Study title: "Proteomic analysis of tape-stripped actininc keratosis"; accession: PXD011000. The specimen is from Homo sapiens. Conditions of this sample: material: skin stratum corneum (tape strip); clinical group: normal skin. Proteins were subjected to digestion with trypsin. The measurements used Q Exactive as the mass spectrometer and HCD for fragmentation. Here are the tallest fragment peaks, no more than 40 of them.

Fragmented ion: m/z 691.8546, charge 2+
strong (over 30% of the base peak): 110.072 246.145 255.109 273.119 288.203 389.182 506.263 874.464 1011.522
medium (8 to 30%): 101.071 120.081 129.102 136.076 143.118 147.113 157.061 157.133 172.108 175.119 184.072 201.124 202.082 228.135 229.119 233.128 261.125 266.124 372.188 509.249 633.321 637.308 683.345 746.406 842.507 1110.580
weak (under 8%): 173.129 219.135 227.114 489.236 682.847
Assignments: y1 = 175.119, y2 = 288.203, y5 = 633.321, y6 = 746.406, y7 = 874.464, y8 = 1011.522, y8++ = 506.263, b2 = 202.082, b3 = 273.119, b4 = 372.188, b5 = 509.249, b6 = 637.308, b2-H2O = 184.072, b3-H2O = 255.109, precursor-H2O++ = 682.847, precursor-NH3++ = 683.345, internal LS-CO = 173.129, internal LS = 201.124, internal HQ = 266.124, imm Q = 101.071, imm H = 110.072
Candidates:
1) (+57.02)-GSAVHQLSEELR (likely, 70%)
Observed mass: 1381.695 Da